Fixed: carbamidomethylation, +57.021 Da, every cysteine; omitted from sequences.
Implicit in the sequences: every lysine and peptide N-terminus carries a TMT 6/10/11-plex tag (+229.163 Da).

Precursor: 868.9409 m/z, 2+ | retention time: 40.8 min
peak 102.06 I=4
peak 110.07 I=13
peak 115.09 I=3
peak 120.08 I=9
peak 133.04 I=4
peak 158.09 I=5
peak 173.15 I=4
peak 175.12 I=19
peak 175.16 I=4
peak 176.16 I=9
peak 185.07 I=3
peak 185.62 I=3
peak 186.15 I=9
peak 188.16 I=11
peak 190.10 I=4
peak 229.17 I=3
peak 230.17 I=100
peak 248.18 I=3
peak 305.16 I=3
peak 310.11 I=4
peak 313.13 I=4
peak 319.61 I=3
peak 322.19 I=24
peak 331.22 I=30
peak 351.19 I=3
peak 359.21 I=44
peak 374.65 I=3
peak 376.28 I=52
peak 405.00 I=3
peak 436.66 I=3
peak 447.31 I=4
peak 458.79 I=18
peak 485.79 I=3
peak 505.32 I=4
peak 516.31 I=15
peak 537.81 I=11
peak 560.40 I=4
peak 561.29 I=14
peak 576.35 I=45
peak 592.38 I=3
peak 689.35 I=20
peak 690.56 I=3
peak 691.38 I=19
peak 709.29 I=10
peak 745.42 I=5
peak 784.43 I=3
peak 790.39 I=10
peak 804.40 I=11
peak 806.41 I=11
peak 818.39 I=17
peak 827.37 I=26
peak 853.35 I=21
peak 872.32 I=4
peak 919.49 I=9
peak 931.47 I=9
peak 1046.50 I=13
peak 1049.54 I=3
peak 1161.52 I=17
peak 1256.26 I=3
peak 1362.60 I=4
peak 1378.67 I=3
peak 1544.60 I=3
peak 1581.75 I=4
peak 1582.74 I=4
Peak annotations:
102.06: Imm-E
230.17: cleaved tag
331.22: a1
359.21: b1
376.28: y1
505.32: y2
561.29: b2
576.35: y3
689.35: b3
691.38: y4
790.39: a4
806.41: y5
818.39: b4
919.49: y6
931.47: b5
1046.50: b6
1161.52: b7
1378.67: y9
Peptide: EW(ox)QELDDAEK
Conf.: 0.90
Matched intensity: 57%
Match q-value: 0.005
Protein match: 26S proteasome non-ATPase regulatory subunit 2 (Psmd2, Q8VDM4)
Protein's organism: Mus musculus
Order not shown by the fragments: none

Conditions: organism=Mus musculus. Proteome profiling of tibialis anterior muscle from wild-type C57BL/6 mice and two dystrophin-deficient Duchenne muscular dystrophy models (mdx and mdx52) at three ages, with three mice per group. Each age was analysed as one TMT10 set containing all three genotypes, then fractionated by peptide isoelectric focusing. Recorded for this sample: strain: C57BL/6 background; material: tibialis anterior muscle; health: mixed: healthy and Duchenne muscular dystrophy models; time: 16 weeks of age; multiplexed genotypes: wild type, mdx, mdx52 (3 mice each); fraction: IEF fraction 09. The digestion used trypsin. Mass spectrometer Q Exactive, fragmentation HCD.